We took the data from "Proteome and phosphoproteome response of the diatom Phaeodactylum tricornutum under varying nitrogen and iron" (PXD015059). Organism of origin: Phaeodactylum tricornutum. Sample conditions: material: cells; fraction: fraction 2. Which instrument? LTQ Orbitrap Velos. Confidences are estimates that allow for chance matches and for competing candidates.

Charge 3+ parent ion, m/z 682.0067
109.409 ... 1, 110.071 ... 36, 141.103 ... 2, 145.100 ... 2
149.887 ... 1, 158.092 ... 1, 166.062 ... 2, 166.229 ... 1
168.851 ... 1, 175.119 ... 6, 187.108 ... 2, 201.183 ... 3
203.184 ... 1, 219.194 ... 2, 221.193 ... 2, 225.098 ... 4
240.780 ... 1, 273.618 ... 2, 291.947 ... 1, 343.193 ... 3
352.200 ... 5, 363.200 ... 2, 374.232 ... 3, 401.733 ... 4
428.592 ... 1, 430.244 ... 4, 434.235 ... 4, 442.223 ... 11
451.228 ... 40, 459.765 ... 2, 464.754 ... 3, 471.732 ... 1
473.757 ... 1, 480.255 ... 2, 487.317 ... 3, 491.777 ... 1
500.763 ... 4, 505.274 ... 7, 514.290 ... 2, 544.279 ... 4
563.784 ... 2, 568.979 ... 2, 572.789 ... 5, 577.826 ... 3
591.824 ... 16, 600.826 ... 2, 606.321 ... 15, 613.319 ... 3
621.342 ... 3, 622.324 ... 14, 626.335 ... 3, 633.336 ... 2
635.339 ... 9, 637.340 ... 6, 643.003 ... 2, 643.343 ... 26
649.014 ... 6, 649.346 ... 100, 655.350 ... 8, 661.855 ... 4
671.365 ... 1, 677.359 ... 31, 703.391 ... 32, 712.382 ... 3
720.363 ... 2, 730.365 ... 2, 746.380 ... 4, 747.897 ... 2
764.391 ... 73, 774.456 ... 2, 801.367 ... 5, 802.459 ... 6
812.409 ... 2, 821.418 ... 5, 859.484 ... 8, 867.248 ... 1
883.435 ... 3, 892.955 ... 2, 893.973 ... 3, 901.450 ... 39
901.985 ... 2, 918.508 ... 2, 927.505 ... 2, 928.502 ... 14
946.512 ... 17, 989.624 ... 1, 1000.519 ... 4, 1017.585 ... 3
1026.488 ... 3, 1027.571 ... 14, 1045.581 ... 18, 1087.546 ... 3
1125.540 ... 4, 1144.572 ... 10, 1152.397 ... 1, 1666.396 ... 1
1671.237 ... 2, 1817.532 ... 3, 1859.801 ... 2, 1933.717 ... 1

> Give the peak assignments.
175.119 [y_1] | 363.200 [y_3] | 434.235 [y_4] | 505.274 [y_5] | 606.321 [y_6] | 677.359 [y_7] | 764.391 [y_8] | 901.450 [y_9] | 451.228 [y_9^2+] | 1000.519 [y_10] | 500.763 [y_10^2+] | 1087.546 [y_11] | 544.279 [y_11^2+] | 1144.572 [y_12] | 572.789 [y_12^2+] | 622.324 [y_13^2+] | 730.365 [y_15^2+] | 801.367 [b_4] | 158.092 [y_1-17] | 746.380 [y_8-18] | 883.435 [y_9-18] | 442.223 [y_9-18^2+] | 563.784 [y_12-18^2+] | 613.319 [y_13-18^2+] | 487.317 [b_2-98] | 703.391 [b_4-98] | 802.459 [b_5-98] | 859.484 [b_6-98] | 946.512 [b_7-98] | 1026.488 [b_7-18] | 1045.581 [b_8-98] | 591.824 [b_9-98^2+] | 635.339 [b_10-98^2+] | 649.346 [precursor-98^3+] | 187.108 [internal-SV] | 225.098 [internal-HS] | 343.193 [internal-VGSV] | 110.071 [Imm-H]

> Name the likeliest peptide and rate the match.
[+304.2054]-S[+79.9663]LTDVGSVHSATAASTR
Reliability: highly likely

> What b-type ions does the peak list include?
b4.

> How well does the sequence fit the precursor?
Calculated m/z 682.0053 implies an error of +2.1 ppm.